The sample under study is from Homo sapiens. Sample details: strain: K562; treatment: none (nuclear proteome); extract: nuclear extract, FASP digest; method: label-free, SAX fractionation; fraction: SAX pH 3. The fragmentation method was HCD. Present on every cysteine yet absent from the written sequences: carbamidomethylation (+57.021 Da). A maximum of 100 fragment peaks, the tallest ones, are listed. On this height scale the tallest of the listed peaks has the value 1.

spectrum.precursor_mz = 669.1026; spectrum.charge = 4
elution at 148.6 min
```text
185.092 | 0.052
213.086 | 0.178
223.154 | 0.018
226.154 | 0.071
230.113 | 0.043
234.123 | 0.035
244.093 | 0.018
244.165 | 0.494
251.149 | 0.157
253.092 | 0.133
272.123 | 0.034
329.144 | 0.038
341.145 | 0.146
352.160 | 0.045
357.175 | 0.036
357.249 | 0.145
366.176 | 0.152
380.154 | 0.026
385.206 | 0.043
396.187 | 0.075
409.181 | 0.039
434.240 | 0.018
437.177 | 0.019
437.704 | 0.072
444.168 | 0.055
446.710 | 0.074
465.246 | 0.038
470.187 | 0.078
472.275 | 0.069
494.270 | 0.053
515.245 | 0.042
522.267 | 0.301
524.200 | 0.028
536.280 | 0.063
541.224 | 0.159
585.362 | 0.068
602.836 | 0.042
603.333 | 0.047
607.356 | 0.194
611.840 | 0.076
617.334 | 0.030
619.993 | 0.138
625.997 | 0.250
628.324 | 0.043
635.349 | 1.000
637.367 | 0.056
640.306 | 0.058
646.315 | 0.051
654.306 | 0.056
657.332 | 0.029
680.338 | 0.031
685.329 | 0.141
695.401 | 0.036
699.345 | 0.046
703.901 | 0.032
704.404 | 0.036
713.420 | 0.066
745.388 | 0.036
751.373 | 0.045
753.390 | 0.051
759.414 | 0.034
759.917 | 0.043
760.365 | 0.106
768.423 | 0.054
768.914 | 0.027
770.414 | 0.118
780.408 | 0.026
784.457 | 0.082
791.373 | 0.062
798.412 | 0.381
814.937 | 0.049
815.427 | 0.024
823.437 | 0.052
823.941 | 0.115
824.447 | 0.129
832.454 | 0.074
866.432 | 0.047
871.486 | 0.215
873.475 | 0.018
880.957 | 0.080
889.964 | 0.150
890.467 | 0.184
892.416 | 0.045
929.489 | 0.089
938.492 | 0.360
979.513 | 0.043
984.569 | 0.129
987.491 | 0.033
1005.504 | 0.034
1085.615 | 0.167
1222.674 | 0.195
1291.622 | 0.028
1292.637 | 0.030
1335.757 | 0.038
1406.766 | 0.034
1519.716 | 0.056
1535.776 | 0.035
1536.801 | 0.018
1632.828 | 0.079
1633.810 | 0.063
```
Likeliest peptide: IHDVGLYPDQEAIHTLSAQLDLPK
How sure: confident
PTMs: none | Formula: C120H189N31O38 | Calculated monoisotopic mass: 2672.3810 Da | Mass error: +0.1 ppm | Intensity explained: 77% | Precursor neutral mass: 2672.381 Da | Residues whose order the peaks leave open: I1-H2, P23-K24
Annotation: 185.092: int. PD-CO; 213.086: int. PD; 223.154: a2; 226.154: y2-H2O; 244.093: int. DQ; 244.165: y2; 251.149: b2; 253.092: int. HD; 272.123: int. DVG; 329.144: int. QEA; 341.145: int. PDQ; 352.160: int. HDV; 357.175: int. QLD; 357.249: y3; 366.176: b3; 385.206: int. DVGL; 409.181: int. HDVG; 444.168: int. DQEA; 465.246: b4; 470.187: int. PDQE; 472.275: y4; 494.270: a5; 522.267: b5; 541.224: int. PDQEA; 585.362: y5; 602.836: y11-H2O++; 603.333: y11-NH3++; 607.356: a6; 611.840: y11++; 617.334: b6-H2O; 625.997: y17+++; 635.349: b6; 654.306: int. PDQEAI; 695.401: y6-H2O; 703.901: y13++; 704.404: y13++ 13C; 713.420: y6; 759.414: y14-H2O++; 759.917: y14-H2O++ 13C; 768.423: y14++; 770.414: a7; 780.408: b7-H2O; 784.457: y7; 798.412: b7; 823.941: y15-NH3++; 824.447: y15-NH3++ 13C; 832.454: y15++; 871.486: y8; 880.957: y16-H2O++; 889.964: y16++; 890.467: y16++ 13C; 929.489: y17-H2O++; 938.492: y17++; 984.569: y9; 1085.615: y10; 1222.674: y11; 1335.757: y12